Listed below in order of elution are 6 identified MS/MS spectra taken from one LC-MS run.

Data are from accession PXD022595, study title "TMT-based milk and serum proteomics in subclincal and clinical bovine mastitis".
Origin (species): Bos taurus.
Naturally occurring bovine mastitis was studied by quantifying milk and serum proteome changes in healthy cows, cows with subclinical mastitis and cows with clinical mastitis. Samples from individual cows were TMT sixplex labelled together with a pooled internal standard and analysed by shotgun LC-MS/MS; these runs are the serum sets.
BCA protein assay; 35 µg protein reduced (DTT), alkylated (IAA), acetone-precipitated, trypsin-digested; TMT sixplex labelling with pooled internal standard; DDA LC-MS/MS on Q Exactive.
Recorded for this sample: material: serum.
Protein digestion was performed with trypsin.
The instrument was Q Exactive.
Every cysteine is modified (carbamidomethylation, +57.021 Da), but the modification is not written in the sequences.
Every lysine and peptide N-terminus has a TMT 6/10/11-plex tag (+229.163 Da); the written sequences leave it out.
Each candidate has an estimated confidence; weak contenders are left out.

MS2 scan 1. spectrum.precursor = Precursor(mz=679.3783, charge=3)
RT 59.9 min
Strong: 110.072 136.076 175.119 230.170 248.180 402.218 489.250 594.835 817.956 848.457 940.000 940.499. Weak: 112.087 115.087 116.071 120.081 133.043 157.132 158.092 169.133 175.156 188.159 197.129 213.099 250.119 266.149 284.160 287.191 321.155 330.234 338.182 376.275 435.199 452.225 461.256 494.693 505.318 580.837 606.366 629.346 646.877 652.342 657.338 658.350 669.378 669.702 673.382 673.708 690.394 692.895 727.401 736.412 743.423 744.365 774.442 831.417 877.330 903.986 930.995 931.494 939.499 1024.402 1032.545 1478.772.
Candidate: GDSPASSKPVSINYR
Confidence: near certain
Peak labels: 112.087 = Imm-R-NH3 | 136.076 = Imm-Y | 158.092 = y1-NH3 | 169.133 = internal PV-CO | 175.119 = y1 | 197.129 = internal PV | 230.170 = whole tag | 266.149 = internal PVS-H2O | 284.160 = internal PVS | 287.191 = b1 | 321.155 = y2-NH3 | 338.182 = y2 | 402.218 = b2 | 435.199 = y3-NH3 | 452.225 = y3 | 461.256 = a3 | 489.250 = b3 | 594.835 = b8++ | 629.346 = a5 | 646.877 = y9++ | 652.342 = y5 | 657.338 = b5 | 673.708 = prec-NH3+++ | 690.394 = y10++ | 692.895 = b10++ | 727.401 = b11-H2O++ | 736.412 = b11++ | 744.365 = b6 | 774.442 = y12++ | 817.956 = y13++ | 848.457 = y7

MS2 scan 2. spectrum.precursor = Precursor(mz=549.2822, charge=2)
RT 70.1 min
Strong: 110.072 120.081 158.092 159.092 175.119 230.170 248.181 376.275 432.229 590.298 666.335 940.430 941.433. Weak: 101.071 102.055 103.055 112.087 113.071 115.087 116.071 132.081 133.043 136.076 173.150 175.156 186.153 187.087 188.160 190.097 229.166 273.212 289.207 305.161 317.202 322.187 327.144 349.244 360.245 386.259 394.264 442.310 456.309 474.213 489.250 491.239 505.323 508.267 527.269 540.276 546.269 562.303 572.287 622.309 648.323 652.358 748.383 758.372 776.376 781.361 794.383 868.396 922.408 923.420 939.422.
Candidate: SDGTWFR
Confidence: near certain
Peak labels: 112.087 = Imm-R-NH3 | 120.081 = Imm-F | 158.092 = y1-NH3 | 159.092 = Imm-W | 175.119 = y1 | 230.170 = whole tag | 289.207 = a1 | 305.161 = y4++ | 317.202 = b1 | 322.187 = y2 | 432.229 = b2 | 489.250 = b3 | 491.239 = y3-NH3 | 508.267 = y3 | 540.276 = prec-H2O++ | 562.303 = a4 | 572.287 = b4-H2O | 590.298 = b4 | 648.323 = y5-H2O | 666.335 = y5 | 748.383 = a5 | 758.372 = b5-H2O | 776.376 = b5 | 781.361 = y6

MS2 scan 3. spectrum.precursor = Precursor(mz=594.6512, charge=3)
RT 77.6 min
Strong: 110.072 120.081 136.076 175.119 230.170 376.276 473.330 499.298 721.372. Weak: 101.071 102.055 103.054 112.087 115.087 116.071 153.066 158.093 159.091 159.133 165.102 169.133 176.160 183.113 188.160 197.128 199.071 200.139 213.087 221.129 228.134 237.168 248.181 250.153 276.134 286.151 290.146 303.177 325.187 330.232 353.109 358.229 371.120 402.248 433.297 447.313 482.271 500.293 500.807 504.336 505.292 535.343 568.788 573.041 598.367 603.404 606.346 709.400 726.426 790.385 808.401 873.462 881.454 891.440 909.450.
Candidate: QFTDSTFQVPVQR
Confidence: near certain
Peak labels: 101.071 = Imm-Q | 112.087 = Imm-R-NH3 | 120.081 = Imm-F | 158.093 = y1-NH3 | 169.133 = internal VP-CO | 175.119 = y1 | 197.128 = internal VP | 200.139 = internal QV-CO | 228.134 = internal QV | 230.170 = whole tag | 250.153 = y4++ | 276.134 = internal FQ | 286.151 = y2-NH3 | 303.177 = y2 | 325.187 = internal QVP | 330.232 = a1 | 358.229 = b1 | 402.248 = y3 | 482.271 = y4-NH3 | 499.298 = y4 | 505.292 = b2 | 598.367 = y5 | 606.346 = b3 | 709.400 = y6-NH3 | 721.372 = b4 | 726.426 = y6 | 790.385 = b5-H2O | 808.401 = b5 | 881.454 = a6 | 891.440 = b6-H2O | 909.450 = b6

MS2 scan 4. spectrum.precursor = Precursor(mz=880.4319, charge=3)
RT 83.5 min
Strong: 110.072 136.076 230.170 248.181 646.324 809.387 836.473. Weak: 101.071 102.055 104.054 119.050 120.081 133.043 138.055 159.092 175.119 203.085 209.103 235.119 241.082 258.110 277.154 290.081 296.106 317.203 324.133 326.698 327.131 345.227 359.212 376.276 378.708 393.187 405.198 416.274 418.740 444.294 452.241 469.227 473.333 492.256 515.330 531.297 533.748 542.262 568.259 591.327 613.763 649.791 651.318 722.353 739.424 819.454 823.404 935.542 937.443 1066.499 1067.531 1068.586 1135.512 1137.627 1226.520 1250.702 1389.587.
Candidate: SVDDYQECYLAMVPSHAVVAR
Confidence: near certain
Peak labels: 101.071 = Imm-Q | 102.055 = Imm-E | 104.054 = Imm-M | 110.072 = Imm-H | 133.043 = Imm-C(cam) | 136.076 = Imm-Y | 175.119 = y1 | 203.085 = internal AM | 209.103 = internal HA | 230.170 = whole tag | 258.110 = internal QE | 277.154 = internal YL | 290.081 = internal EC | 317.203 = b1 | 326.698 = y6++ | 345.227 = y3 | 393.187 = internal PSHA | 416.274 = b2 | 418.740 = y8++ | 444.294 = y4 | 492.256 = internal PSHAV | 515.330 = y5 | 531.297 = b3 | 591.327 = internal PSHAVV | 646.324 = b4 | 739.424 = y7 | 809.387 = b5 | 819.454 = y8-NH3 | 836.473 = y8 | 935.542 = y9 | 937.443 = b6 | 1066.499 = b7 | 1137.627 = y11 | 1226.520 = b8 | 1250.702 = y12 | 1389.587 = b9

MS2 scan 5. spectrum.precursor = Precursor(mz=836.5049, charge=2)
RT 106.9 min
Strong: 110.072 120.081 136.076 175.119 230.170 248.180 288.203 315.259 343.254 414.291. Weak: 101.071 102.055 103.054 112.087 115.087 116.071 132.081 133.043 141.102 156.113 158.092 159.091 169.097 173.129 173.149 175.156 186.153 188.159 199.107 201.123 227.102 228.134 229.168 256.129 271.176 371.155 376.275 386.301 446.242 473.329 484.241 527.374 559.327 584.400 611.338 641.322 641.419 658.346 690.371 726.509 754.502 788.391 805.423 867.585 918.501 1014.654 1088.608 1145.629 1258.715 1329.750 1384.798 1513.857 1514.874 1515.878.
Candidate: IALGGLLFPASDLR
Confidence: near certain
Peak labels: 112.087 = Imm-R-NH3 | 120.081 = Imm-F | 141.102 = internal PA-CO | 158.092 = y1-NH3 | 169.097 = internal PA | 175.119 = y1 | 228.134 = internal LGG | 230.170 = whole tag | 256.129 = internal PAS | 271.176 = y2-NH3 | 288.203 = y2 | 315.259 = a1 | 343.254 = b1 | 371.155 = internal PASD | 414.291 = b2 | 484.241 = internal PASDL | 527.374 = b3 | 584.400 = b4 | 641.322 = y6-NH3 | 641.419 = b5 | 658.346 = y6 | 726.509 = a6 | 754.502 = b6 | 788.391 = y7-NH3 | 805.423 = y7 | 867.585 = b7 | 918.501 = y8 | 1014.654 = b8 | 1088.608 = y10 | 1145.629 = y11 | 1258.715 = y12 | 1329.750 = y13 | 1384.798 = b12

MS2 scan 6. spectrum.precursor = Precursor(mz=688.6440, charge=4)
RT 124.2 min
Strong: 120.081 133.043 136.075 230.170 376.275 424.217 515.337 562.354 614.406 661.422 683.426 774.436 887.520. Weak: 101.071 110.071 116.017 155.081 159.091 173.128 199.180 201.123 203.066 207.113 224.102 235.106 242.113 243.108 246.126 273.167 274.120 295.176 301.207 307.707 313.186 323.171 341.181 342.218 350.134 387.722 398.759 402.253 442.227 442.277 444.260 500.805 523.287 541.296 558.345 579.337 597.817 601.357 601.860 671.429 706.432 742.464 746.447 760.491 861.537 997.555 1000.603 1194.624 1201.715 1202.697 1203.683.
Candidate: TLNLAQNLLAYLPEELFHPLGR
Confidence: very likely
Peak labels: 101.071 = Imm-Q | 110.071 = Imm-H | 120.081 = Imm-F | 136.075 = Imm-Y | 230.170 = whole tag | 442.277 = y4 | 558.345 = b3 | 579.337 = y5 | 597.817 = y10++ | 671.429 = b4 | 742.464 = b5 | 1194.624 = y10